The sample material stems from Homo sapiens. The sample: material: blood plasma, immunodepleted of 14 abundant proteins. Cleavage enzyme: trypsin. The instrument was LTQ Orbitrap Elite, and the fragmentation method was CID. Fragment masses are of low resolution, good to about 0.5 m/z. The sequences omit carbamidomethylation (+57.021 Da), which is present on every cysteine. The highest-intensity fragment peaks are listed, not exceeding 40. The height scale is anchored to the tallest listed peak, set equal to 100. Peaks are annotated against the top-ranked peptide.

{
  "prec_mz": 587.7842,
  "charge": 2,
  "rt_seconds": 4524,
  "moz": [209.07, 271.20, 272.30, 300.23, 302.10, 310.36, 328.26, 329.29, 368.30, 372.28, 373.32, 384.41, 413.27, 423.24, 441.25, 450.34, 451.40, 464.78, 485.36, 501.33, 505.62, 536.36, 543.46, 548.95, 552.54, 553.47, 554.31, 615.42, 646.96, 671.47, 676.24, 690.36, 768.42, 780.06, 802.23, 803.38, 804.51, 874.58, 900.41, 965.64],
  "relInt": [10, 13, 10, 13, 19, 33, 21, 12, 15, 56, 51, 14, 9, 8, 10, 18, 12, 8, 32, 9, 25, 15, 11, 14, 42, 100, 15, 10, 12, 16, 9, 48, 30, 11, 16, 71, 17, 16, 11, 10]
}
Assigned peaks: 302.10 b(2), 372.28 y(3), 485.36 y(4), 615.42 b(5)-H2O, 671.47 y(6), 690.36 b(6), 802.23 y(7), 803.38 b(7), 804.51 b(7) iso1, 900.41 b(8)
Putative IDs:
1) [Formyl]-ICAMEGLPQK [0.90]
Calculated monoisotopic mass: 1173.5522 Da | Mass error: +1.4 ppm | Protein: Afamin (AFM, P43652) | Measured neutral mass: 1173.554 Da | Order not fixed by the main ion series: I1-C2, E5-G6, Q9-K10